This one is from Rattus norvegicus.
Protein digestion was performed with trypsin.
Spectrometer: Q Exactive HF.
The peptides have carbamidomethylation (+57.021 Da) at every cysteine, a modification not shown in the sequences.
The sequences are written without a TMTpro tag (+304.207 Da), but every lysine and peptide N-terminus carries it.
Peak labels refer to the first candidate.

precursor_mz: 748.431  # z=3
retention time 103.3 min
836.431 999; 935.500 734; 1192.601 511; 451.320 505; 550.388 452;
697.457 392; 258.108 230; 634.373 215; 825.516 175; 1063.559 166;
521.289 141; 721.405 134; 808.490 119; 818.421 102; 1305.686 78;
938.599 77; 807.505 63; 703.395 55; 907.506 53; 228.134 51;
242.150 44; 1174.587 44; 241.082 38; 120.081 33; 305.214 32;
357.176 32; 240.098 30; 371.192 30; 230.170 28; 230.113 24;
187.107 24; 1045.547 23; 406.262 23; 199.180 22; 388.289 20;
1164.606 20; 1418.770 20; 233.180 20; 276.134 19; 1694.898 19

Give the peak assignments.
451.320	y1 +K
550.388	y2 +V
697.457	y3 +F
825.516	y4 +Q
938.599	y5 +L
406.262	b1 +T
521.289	b2 +D
634.373	b3 +L
721.405	b4 +S
836.431	b5 +D
935.500	b6 +V
1063.559	b7 +Q
1192.601	b8 +E
1305.686	b9 +L
1418.770	b10 +L
807.505	y4-18
808.490	y4-17
703.395	b4-18
818.421	b5-18
1045.547	b7-18
1174.587	b8-18
907.506	a6
1164.606	a8
228.134	internal-VQ
230.113	internal-QE-28
240.098	internal-QE-18
242.150	internal-LQ
258.108	internal-QE
276.134	internal-QF
357.176	internal-VQE
371.192	internal-QEL
120.081	imm. F
305.214	intact tag

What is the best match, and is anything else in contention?
TDLSDVQELLQFVK (0.99)

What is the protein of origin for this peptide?
Protein O-glucosyltransferase 1 (Poglut1, G3V9D0), residues 316 to 329.

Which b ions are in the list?
b1, b2, b3, b4, b5, b6, b7, b8, b9 and b10.